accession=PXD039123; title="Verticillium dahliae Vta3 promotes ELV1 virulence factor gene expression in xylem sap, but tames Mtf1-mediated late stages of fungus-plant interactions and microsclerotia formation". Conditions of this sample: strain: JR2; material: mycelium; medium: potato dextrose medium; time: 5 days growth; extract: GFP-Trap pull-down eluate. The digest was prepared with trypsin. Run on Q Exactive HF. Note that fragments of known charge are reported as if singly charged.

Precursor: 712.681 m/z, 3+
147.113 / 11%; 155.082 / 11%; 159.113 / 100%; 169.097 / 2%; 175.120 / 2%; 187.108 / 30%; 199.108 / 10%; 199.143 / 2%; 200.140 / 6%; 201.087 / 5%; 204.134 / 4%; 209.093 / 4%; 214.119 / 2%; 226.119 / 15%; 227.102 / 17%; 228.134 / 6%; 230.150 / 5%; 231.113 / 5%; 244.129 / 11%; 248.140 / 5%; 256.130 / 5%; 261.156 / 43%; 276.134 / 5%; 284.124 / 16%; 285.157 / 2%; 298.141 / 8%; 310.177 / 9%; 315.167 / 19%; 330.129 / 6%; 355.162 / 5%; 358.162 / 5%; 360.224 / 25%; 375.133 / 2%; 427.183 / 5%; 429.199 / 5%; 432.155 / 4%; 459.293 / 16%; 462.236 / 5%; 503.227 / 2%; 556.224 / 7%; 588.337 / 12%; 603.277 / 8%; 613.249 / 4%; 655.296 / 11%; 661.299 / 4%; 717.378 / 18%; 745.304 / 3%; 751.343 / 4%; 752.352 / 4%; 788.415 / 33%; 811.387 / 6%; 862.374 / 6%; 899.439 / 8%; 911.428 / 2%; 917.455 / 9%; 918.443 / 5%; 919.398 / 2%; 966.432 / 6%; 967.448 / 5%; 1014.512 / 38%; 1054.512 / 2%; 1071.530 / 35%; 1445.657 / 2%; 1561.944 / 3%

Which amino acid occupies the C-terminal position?
The residue is lysine (K).

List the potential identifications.
SVQFTKDC(cam)VGPEAEEVVNK - near certain, 99%

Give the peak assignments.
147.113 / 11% [y1+]; 155.082 / 11% [int(GP)]; 159.113 / 100% [a2+]; 169.097 / 2% [b2-H2O+]; 175.120 / 2% [?]; 187.108 / 30% [b2+]; 199.108 / 10% [int(PE-CO)]; 199.143 / 2% [int(VV)]; 200.140 / 6% [int(VQ-CO)]; 201.087 / 5% [int(EA)]; 204.134 / 4% [?]; 209.093 / 4% [int(PE-H2O)]; 214.119 / 2% [int(VN)]; 226.119 / 15% [?]; 227.102 / 17% [int(PE)]; 228.134 / 6% [int(VQ)]; 230.150 / 5% [y4++]; 231.113 / 5% [?]; 244.129 / 11% [y2-NH3+]; 248.140 / 5% [int(QF-CO)]; 256.130 / 5% [?]; 261.156 / 43% [y2+]; 276.134 / 5% [int(QF)]; 284.124 / 16% [int(GPE)]; 285.157 / 2% [?]; 298.141 / 8% [b3-NH3+]; 310.177 / 9% [?]; 315.167 / 19% [b3+]; 330.129 / 6% [int(EAE)]; 355.162 / 5% [int(GPEA)]; 358.162 / 5% [int(EEV)]; 360.224 / 25% [y3+]; 375.133 / 2% [int(DC(cam)V)]; 427.183 / 5% [int(PEAE)]; 429.199 / 5% [int(AEEV)]; 432.155 / 4% [int(DC(cam)VG)]; 459.293 / 16% [y4+]; 462.236 / 5% [b4+]; 503.227 / 2% [int(KDC(cam)V)]; 556.224 / 7% [int(PEAEE)]; 588.337 / 12% [y5+]; 603.277 / 8% [?]; 613.249 / 4% [?]; 655.296 / 11% [int(PEAEEV)]; 661.299 / 4% [?]; 717.378 / 18% [y6+]; 745.304 / 3% [?]; 751.343 / 4% [?]; 752.352 / 4% [?]; 788.415 / 33% [y7+]; 811.387 / 6% [?]; 862.374 / 6% [?]; 899.439 / 8% [y8-H2O+]; 911.428 / 2% [y16++]; 917.455 / 9% [y8+]; 918.443 / 5% [?]; 919.398 / 2% [?]; 966.432 / 6% [b8+]; 967.448 / 5% [?]; 1014.512 / 38% [y9+]; 1054.512 / 2% [y10-NH3+]; 1071.530 / 35% [y10+]; 1445.657 / 2% [y13+]; 1561.944 / 3% [?]

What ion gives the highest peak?
mz=159.113; ion=a2+; description=the first 2 residues (SV), charge 1+, minus CO

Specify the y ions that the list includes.
y1, y2, y3, y4, y5, y6, y7, y8, y9, y10, y13 and y16.

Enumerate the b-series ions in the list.
b2, b3, b4 and b8.